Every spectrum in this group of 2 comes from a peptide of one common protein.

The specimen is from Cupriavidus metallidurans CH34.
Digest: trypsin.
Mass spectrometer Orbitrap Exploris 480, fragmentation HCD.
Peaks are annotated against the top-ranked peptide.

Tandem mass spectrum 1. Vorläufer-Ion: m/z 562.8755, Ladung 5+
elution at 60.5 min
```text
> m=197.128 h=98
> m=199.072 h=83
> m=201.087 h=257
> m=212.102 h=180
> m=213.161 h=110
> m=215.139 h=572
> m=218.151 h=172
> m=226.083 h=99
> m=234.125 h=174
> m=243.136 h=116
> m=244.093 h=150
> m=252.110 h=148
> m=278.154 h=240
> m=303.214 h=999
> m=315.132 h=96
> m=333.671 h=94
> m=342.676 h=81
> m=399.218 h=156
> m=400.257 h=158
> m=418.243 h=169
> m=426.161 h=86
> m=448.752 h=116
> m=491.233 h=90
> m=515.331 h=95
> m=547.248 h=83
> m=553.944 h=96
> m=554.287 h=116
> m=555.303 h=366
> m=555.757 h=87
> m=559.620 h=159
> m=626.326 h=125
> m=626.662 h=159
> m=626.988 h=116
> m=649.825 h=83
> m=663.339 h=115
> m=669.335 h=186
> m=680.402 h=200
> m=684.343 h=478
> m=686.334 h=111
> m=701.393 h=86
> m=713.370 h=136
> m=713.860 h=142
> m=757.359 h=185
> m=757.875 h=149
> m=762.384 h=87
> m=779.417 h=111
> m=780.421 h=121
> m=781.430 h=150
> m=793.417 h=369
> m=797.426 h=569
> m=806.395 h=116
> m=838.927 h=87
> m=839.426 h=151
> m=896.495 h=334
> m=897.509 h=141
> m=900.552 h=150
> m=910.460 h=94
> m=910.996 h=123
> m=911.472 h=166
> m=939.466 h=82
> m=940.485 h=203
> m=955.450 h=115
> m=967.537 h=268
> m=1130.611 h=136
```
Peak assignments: y2 +KR at 303.214 | y3 +D at 418.243 | y4 +H at 555.303 | y4(2+) at 278.154 | y5 +E at 684.343 | y5(2+) at 342.676 | y6 +I at 797.426 | y6(2+) at 399.218 | y7 +V at 896.495 | y7(2+) at 448.752 | y8 +A at 967.537 | y9 +Y at 1130.611 | y12(2+) +HSA at 713.370 | y14(2+) +HN at 838.927 | y14(3+) at 559.620 | y16(3+) +SI at 626.326 | y17(3+) +E at 669.335 | b2 +TL at 215.139 | y5-H2O(2+) at 333.671 | y6-H2O at 779.417 | b2-H2O at 197.128 | internal-EA at 201.087 | internal-VI at 213.161 | internal-EN-H2O at 226.083 | internal-LE at 243.136 | internal-EN at 244.093 | internal-HN at 252.110 | internal-AEN at 315.132 | y16(3+) M+1 at 626.662 | y14(2+) M+1 at 839.426
Putative peptide: TLEAENFESIHNHSAYAVIEHDKR
Confidence: firm, 99%
Alternatives: none close

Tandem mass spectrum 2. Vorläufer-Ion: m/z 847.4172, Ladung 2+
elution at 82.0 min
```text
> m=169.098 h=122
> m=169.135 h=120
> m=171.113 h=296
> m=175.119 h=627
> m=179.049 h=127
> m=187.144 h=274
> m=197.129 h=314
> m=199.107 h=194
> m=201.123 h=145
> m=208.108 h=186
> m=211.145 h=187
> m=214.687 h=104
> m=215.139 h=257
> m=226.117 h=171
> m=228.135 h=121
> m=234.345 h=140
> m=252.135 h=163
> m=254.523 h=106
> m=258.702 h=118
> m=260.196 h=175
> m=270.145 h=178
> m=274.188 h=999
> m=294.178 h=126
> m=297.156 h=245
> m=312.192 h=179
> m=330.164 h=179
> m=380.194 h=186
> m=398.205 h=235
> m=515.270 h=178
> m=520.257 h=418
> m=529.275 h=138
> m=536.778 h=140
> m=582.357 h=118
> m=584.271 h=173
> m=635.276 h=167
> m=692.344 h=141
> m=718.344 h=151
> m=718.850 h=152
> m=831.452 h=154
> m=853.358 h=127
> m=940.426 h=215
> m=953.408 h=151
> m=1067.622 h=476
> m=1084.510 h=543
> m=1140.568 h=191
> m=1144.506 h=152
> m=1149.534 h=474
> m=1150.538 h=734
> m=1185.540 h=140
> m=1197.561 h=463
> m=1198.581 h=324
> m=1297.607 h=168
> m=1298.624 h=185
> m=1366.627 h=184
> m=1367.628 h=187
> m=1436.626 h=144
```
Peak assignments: y1 +R at 175.119 | y2 +V at 274.188 | y4 +MD at 520.257 | y5 +N(deam) at 635.276 | y8 +GTF at 940.426 | y11 +GTV at 1197.561 | b2 +TP at 199.107 | b3 +A at 270.145 | b5 +GA at 398.205 | b3-H2O at 252.135 | b5-H2O at 380.194 | a2 at 171.113 | internal-PAG at 226.117 | internal-GAV at 228.135 | internal-PAGA at 297.156
Putative peptide: TPAGAVGTVGTFN(deam)MDVR
Confidence: firm, 99%
Alternatives: none close

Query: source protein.
GTP cyclohydrolase FolE2 2 (folE2-2, Q1LK35).

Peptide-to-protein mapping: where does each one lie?
TPAGAVGTVGTFNMDVR (40-56), TLEAENFESIHNHSAYAVIEHDKR (242-265).

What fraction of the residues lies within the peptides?
Residue count: 41 covered of 267 total (15%).